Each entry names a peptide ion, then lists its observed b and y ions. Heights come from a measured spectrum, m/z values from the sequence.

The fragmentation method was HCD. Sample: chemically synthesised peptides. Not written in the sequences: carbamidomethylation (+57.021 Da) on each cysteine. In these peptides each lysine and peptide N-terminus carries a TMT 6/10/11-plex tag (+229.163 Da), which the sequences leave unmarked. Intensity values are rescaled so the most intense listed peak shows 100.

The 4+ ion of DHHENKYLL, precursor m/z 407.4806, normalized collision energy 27
132.102 <15> y1
245.186 <4> y2
310.161 <9> b3(2+)
345.197 <17> b1
374.682 <11> b4(2+)
407.224 <100> b6(3+)
431.704 <15> b5(2+)
461.579 <85> b7(3+)
482.256 <13> b2
499.273 <23> b8(3+)

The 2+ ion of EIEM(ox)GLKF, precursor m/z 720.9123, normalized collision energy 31
359.213 <100> b1
472.297 <59> b2
523.344 <53> y2
601.339 <82> b3
636.428 <12> y3
638.373 <76> b7(2+)
693.450 <71> y4
748.375 <12> b4
805.396 <6> b5
840.485 <18> y5
918.480 <18> b6
969.528 <24> y6
1082.612 <24> y7

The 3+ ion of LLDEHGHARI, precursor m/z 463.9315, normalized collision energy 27
345.693 <33> y6(2+)
359.240 <11> y3
410.215 <44> y7(2+)
419.237 <33> b5(2+)
447.748 <11> b6(2+)
496.299 <33> y4
553.320 <67> y5
571.365 <100> b3
700.408 <44> b4

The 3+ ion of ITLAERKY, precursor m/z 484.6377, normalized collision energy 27
182.081 <22> y1
343.254 <23> b1
348.224 <100> y3(2+)
412.745 <7> y4(2+)
444.302 <33> b2
457.287 <34> b6(2+)
504.806 <13> y6(2+)
539.339 <68> y2
555.329 <65> y7(2+)
557.386 <90> b3
628.423 <70> b4
757.466 <57> b5

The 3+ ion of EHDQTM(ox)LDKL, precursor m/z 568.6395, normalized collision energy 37
132.102 <1> y1
248.639 <27> b2(2+)
306.153 <55> b3(2+)
359.213 <26> b1
370.182 <92> b4(2+)
420.706 <47> b5(2+)
432.757 <1> y5(2+)
489.360 <100> y2
494.224 <24> b6(2+)
496.272 <43> b2
547.310 <23> y7(2+)
550.766 <1> b7(2+)
604.387 <97> y3
608.279 <3> b8(2+)
611.299 <88> b3
717.471 <69> y4
739.357 <23> b4
840.405 <8> b5
864.506 <8> y5
965.554 <4> y6

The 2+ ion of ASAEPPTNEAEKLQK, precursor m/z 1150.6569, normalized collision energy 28
301.207 <10> b1
376.276 <9> y1
388.239 <8> b2
459.276 <17> b3
504.334 <8> y2
588.319 <100> b4
617.418 <6> y3
685.372 <10> b5
842.451 <6> b12(2+)
857.001 <99> y11(2+)
883.472 <2> b7
898.993 <8> b13(2+)
921.522 <4> y12(2+)
957.041 <5> y13(2+)
963.023 <10> b14(2+)
974.676 <11> y4
997.515 <3> b8
1000.557 <8> y14(2+)
1103.719 <5> y5
1126.558 <5> b9
1174.756 <11> y6
1303.799 <5> y7
1326.637 <5> b11
1417.842 <4> y8
1518.889 <3> y9
1615.942 <13> y10
1712.995 <55> y11
1796.979 <4> b13
1842.037 <5> y12
1913.074 <2> y13
1925.038 <2> b14

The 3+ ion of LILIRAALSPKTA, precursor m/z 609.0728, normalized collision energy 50
343.254 <68> b1
419.807 <11> b5(2+)
455.326 <6> b6(2+)
456.338 <81> b2
548.361 <11> y3
569.422 <100> b3
645.413 <40> y4
682.506 <22> b4
732.445 <16> y5
845.529 <5> y6
980.682 <7> b7
987.604 <7> y8

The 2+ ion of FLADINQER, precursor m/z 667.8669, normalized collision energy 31
175.119 <36> y1
304.162 <4> y2
377.239 <33> b1
432.220 <3> y3
490.323 <21> b2
546.263 <5> y4
561.360 <15> b3
659.347 <100> y5
676.387 <99> b4
774.374 <8> y6
789.471 <19> b5
845.411 <18> y7
903.514 <14> b6
958.495 <23> y8
1031.572 <7> b7
1160.615 <13> b8

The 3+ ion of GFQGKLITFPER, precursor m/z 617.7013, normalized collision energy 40
175.119 <100> y1
287.192 <16> b1
304.162 <3> y2
401.214 <25> y3
434.260 <13> b2
488.803 <39> b5(2+)
545.345 <49> b6(2+)
548.283 <13> y4
562.319 <13> b3
601.887 <39> b7(2+)
616.882 <3> y8(2+)
619.340 <6> b4
645.393 <8> y9(2+)
649.330 <21> y5
652.411 <44> b8(2+)
709.422 <5> y10(2+)
725.945 <16> b9(2+)
762.414 <13> y6
774.471 <2> b10(2+)
782.956 <5> y11(2+)
838.992 <15> b11(2+)
875.499 <12> y7
976.598 <2> b5
1089.682 <2> b6
1232.756 <1> y8
1289.778 <4> y9
1303.814 <1> b8

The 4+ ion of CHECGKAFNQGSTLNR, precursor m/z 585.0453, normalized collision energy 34
175.119 <20> y1
264.134 <30> b2(2+)
289.162 <10> y2
328.655 <40> b3(2+)
402.246 <10> y3
408.670 <20> b4(2+)
410.876 <50> b6(3+)
434.555 <100> b7(3+)
483.577 <50> b8(3+)
503.294 <40> y4
521.592 <80> b9(3+)
527.260 <80> b2
564.278 <80> b10(3+)
583.285 <30> b11(3+)
590.326 <50> y5
612.296 <10> b12(3+)
615.810 <20> b6(2+)
647.347 <100> y6
651.328 <20> b7(2+)
724.863 <30> b8(2+)
761.420 <20> y12(2+)
775.406 <30> y7
781.884 <40> b9(2+)
841.436 <30> y13(2+)
889.449 <30> y8

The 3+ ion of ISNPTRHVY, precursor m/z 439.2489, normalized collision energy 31
182.081 <25> y1
281.150 <7> y2
338.182 <1> y5(2+)
343.254 <15> b1
386.709 <10> y6(2+)
418.208 <2> y3
430.286 <25> b2
449.769 <79> b6(2+)
518.298 <100> b7(2+)
544.329 <37> b3
567.833 <16> b8(2+)
574.310 <13> y4
675.357 <13> y5
742.430 <5> b5
772.410 <18> y6
898.531 <11> b6
973.485 <2> y8